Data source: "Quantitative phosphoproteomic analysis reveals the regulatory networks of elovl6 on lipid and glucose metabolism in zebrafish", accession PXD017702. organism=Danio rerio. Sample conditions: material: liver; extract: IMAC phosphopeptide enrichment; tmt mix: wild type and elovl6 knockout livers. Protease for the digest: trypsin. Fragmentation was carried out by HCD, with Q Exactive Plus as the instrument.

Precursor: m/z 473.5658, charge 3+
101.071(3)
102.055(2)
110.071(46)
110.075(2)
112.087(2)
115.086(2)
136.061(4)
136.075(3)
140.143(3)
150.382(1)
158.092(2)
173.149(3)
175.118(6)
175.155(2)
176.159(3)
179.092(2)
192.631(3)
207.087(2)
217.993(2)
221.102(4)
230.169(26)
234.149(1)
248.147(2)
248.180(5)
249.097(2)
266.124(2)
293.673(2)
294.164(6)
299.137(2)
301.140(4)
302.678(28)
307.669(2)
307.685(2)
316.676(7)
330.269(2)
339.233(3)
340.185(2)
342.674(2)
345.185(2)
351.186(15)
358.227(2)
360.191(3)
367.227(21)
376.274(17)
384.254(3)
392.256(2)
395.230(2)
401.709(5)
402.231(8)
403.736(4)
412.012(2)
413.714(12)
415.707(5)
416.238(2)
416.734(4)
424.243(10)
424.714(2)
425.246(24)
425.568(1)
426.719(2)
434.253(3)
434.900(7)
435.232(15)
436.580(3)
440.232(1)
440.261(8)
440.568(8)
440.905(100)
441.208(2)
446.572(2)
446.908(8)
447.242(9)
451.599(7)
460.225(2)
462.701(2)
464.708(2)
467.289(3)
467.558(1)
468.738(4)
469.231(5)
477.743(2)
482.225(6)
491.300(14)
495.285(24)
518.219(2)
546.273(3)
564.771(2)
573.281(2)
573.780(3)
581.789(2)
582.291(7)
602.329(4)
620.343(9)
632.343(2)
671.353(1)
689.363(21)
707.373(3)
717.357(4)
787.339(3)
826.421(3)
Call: [TMT6plex]-HQHS[Phospho]EDK[TMT6plex] - almost certain
Modifications: a TMT 6/10/11-plex tag on the N-terminus, phosphorylation on S4 and a TMT 6/10/11-plex tag on K7; Molecular formula: C51[13C]8H94N15[15N]2O21P; Monoisotopic mass: 1417.6757 Da; Source protein: Phosphatidate cytidylyltransferase (cds2, Q7SXP9); Residues: 16-22; Organism: Danio rerio; Order not shown by the fragments: none
Interpreted peaks: 376.27 -> y1; 491.30 -> y2; 620.34 -> y3; 787.34 -> y4; 462.70 -> y5^2+; 367.23 -> b1; 495.29 -> b2; 248.15 -> b2^2+; 632.34 -> b3; 316.68 -> b3^2+; 602.33 -> y3-18; 689.36 -> y4-98; 345.19 -> y4-98^2+; 826.42 -> y5-98; 413.71 -> y5-98^2+; 477.74 -> y6-98^2+; 518.22 -> y6-17^2+; 307.67 -> b3-18^2+; 351.19 -> b4-98^2+; 415.71 -> b5-98^2+; 339.23 -> a1; 467.29 -> a2; 440.91 -> precursor-98^3+; 467.56 -> precursor-18^3+; 266.12 -> internal QH; 101.07 -> Q immonium; 102.06 -> E immonium; 110.07 -> H immonium; 230.17 -> intact tag